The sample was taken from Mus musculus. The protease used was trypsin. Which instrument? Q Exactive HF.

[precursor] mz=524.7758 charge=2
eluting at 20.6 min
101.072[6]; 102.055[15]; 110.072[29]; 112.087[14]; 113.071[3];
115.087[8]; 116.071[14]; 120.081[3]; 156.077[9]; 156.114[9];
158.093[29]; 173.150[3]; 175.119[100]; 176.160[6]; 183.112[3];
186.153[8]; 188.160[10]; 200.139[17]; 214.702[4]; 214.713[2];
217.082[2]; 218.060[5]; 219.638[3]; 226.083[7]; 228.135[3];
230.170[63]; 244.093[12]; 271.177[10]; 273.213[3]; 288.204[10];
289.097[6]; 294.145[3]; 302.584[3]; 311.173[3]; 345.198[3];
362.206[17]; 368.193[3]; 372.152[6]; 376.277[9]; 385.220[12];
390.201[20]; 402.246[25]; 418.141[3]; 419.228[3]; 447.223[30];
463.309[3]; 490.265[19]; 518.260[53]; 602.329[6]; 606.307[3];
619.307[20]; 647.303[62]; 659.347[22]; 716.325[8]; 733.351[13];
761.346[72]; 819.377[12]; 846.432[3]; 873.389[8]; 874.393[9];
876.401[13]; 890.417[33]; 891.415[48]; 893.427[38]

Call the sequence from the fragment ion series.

Precursor (2+) at m/z 524.7758: neutral mass 1047.537 Da.

y ladder from the C-terminus, baseline water + proton = 19.018:
y1 175.119: +156.101 = R
y2 288.204: +113.085 = L/I
y3 402.246: +114.042 = N
y5 602.329: +200.083 = a gap consistent with A + E
y6 659.347: +57.018 = G
The whole peptide (MH+) lies 389.20 above the last y ion, matching C(+57.02) with the terminal +229.16

The b ions, taken from the N-terminus, build up from a proton (1.007):
b1 390.201: +389.194 = C(+57.02) with the terminal +229.16
b2 447.223: +57.022 = G
b3 518.260: +71.037 = A
b4 647.303: +129.043 = E
b5 761.346: +114.043 = N
Last b -> MH+ - H2O (whole peptide): 269.19 = a gap consistent with L/I + R

The matched peptide is (+229.16)-C(+57.02)GAENIR, calculated mass 1047.533 Da. The masses do not tell L from I, so that choice is not read from the ladders.

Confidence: confident
Fragment annotation: 102.055 is Imm-E, 112.087 is Imm-R-17, 158.093 is y1-17, 175.119 is y1, 200.139 is internal-NI-28, 226.083 is internal-EN-18, 228.135 is internal-NI, 230.170 is intact tag, 244.093 is internal-EN, 271.177 is y2-17, 288.204 is y2, 362.206 is a1, 372.152 is internal-GAEN, 385.220 is y3-17, 390.201 is b1, 402.246 is y3, 419.228 is a2, 447.223 is b2, 490.265 is a3, 518.260 is b3, 602.329 is y5, 619.307 is a4, 647.303 is b4, 659.347 is y6, 733.351 is a5, 761.346 is b5